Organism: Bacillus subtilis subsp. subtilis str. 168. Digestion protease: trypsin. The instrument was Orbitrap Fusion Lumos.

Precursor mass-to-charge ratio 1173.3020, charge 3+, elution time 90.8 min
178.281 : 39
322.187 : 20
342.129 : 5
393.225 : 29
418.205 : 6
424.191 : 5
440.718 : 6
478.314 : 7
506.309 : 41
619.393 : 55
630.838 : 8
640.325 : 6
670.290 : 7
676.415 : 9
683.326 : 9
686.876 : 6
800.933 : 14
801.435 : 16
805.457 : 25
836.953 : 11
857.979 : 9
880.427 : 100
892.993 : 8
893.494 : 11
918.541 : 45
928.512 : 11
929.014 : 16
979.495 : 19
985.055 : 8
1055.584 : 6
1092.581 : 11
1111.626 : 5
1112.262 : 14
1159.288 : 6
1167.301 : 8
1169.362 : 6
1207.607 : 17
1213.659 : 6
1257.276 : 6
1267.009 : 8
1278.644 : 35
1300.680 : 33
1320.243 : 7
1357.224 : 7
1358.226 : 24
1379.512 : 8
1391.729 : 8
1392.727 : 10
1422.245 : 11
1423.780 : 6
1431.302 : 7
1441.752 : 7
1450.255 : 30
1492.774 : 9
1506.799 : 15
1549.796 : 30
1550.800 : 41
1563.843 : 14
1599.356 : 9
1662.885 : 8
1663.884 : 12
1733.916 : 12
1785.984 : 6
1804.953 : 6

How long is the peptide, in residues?
The peptide is 33 residues long.

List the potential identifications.
LAHALLGELPDELLDLAAIGTIADLVPLHDENR
Certainty: 0.99

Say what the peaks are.
418.205: y3 +ENR
670.290: y5 +HD
880.427: y7 +PL
440.718: y7²⁺
979.495: y8 +V
1092.581: y9 +L
1207.607: y10 +D
1278.644: y11 +A
1391.729: y12 +I
1492.774: y13 +T
1549.796: y14 +G
1662.885: y15 +I
1733.916: y16 +A
1804.953: y17 +A
1300.680: y24²⁺
1357.224: y25²⁺ +L
1450.255: y27²⁺ +GE
1506.799: y28²⁺ +L
322.187: b3 +LAH
393.225: b4 +A
506.309: b5 +L
619.393: b6 +L
676.415: b7 +G
805.457: b8 +E
918.541: b9 +L
686.876: b13²⁺
800.933: b15²⁺ +LD
892.993: b17²⁺ +LA
928.512: b18²⁺ +A
985.055: b19²⁺ +I
1213.659: b24²⁺
1441.752: y27-NH3²⁺
1111.626: b22-H2O²⁺
1663.884: b32-NH3²⁺
478.314: a5
1167.301: p-H2O³⁺
342.129: int PDE
683.326: int PDELLD
801.435: b15²⁺ M+1
893.494: b17²⁺ M+1
929.014: b18²⁺ M+1
1392.727: y12 M+1
1550.800: y14 M+1

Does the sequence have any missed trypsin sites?
There are none.

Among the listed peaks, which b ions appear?
b3, b4, b5, b6, b7, b8, b9, b13, b15, b17, b18, b19 and b24.

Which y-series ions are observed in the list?
y3, y5, y7, y8, y9, y10, y11, y12, y13, y14, y15, y16, y17, y24, y25, y27 and y28.

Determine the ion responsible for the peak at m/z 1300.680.
At m/z 1300.680: y24²⁺, corresponding to the last 24 residues (PDELLDLAAIGTIADLVPLHDENR), charge 2+.